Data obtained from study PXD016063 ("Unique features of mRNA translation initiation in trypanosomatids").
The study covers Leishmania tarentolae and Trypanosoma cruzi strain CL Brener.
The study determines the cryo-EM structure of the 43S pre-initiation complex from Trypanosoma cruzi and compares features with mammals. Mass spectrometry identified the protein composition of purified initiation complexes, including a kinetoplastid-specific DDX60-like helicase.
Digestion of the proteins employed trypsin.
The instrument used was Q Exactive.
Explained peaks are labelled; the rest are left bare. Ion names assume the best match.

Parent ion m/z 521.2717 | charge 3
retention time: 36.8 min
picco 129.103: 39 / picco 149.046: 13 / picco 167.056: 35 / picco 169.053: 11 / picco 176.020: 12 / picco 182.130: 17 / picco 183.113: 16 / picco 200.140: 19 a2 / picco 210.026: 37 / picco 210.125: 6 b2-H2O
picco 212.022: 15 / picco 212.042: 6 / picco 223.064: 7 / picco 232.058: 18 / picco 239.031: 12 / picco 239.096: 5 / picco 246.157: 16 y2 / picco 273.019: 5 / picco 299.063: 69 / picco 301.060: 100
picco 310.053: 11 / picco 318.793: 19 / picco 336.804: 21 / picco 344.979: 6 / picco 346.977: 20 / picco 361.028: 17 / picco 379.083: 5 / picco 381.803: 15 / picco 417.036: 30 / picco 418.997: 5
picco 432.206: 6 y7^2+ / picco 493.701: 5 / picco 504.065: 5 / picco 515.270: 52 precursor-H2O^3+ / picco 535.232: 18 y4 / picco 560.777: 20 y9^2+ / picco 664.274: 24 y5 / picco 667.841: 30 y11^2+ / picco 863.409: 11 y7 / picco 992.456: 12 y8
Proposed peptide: QVTLKEAKEC(+57.02)EAR (99%)
PTMs: carbamidomethylation on C10 | Intensity explained: 27% | Bonds covered: 7 of 12 | Source protein: Elongation initiation factor 2 alpha subunit, putative (Tc00.1047053508153.730, Q4E620) | Residues the ladder does not order: Q1-V2, T3-L4, A7-K8, C10-E11, A12-R13